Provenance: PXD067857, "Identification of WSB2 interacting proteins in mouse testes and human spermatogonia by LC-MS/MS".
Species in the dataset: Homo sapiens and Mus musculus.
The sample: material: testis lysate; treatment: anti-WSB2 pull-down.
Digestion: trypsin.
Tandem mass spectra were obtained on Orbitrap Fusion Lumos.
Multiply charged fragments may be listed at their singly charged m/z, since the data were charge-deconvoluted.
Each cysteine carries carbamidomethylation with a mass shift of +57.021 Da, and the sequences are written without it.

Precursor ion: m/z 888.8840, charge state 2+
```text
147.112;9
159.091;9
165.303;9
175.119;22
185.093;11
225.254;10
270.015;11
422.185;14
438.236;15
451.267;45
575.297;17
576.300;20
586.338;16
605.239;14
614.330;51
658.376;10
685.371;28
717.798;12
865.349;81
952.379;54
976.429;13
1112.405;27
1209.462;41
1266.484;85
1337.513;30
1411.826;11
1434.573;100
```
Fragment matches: imm. W at 159.091; y1 at 175.119; SP internal at 185.093; y3 at 422.185; y9 2+ at 605.239; y12 2+ at 717.798; y6 at 865.349; y7 at 952.379; y8 at 1112.405; y9 at 1209.462; y10 at 1266.484; y11 at 1337.513; y12 at 1434.573
Match: AGLTPAGPCSPCWSCR
P(correct): 0.99
PTMs: only the fixed ones; Elemental formula: C73H113N23O23S3; Monoisotopic mass: 1775.7542 Da; Mass error: -0.4 ppm; Intensity explained: 65%; Bond coverage: 9 of 15; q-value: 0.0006; Order taken from the database: A1-T4, P11-W13, S14-C15